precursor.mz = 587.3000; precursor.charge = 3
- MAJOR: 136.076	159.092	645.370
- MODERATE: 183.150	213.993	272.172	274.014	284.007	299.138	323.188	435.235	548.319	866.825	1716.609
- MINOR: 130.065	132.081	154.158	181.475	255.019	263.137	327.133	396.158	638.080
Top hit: YYSVVYPGWPIYPR
Conf.: 90%
Formula: C89H118N18O20
Calculated monoisotopic mass: 1758.8770 Da
Mass error: +0.7 ppm
Bonds covered: 5 of 13
From protein: Glioma pathogenesis-related protein 1 (GLIPR1, P48060)
Location: 217-230
Precursor neutral mass: 1758.878 Da
Peak annotations:
645.370	y5
159.092	imm. W
136.076	imm. Y
299.138	a2
548.319	y4
435.235	y3
323.188	y5++
272.172	y2
327.133	b2
263.137	internal VY
396.158	b3-H2O

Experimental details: Species of origin: Homo sapiens. Peptides were produced with trypsin as the protease. Fragmentation by HCD.